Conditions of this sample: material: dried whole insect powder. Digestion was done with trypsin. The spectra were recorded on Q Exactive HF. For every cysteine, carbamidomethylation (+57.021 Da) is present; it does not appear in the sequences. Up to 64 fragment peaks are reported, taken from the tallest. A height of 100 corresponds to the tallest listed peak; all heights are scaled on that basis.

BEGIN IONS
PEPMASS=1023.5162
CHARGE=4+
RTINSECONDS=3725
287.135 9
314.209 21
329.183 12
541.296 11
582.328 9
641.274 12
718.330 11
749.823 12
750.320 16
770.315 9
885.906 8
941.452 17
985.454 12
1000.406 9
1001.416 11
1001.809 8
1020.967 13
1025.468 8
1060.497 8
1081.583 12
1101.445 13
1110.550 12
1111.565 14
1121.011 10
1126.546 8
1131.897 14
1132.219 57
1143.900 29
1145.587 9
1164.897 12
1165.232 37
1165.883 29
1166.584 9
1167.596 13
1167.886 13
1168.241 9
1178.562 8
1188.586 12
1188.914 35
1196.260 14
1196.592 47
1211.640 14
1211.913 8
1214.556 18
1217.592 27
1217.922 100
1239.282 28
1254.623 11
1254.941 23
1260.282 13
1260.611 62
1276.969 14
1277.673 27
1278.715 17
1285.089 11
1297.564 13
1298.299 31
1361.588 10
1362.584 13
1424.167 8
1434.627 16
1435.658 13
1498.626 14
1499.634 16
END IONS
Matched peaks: 641.274 = y5, 770.315 = y6 +E, 1000.406 = y8 +TE, 1101.445 = y9 +T, 1214.556 = y10 +L, 1361.588 = y11 +M[Oxidation], 1498.626 = y12 +H, 749.823 = y12(2+), 314.209 = b3 +SII, 582.328 = b6-H2O, 750.320 = y12(2+) M+1, 1001.416 = y8 M+1, 1362.584 = y11 M+1, 1499.634 = y12 M+1
Candidates, best first:
1) SIIQSAVTLLRPEDSELAQAAQSAIHM[Oxidation]LTTEEYGMDR (confidence 60%)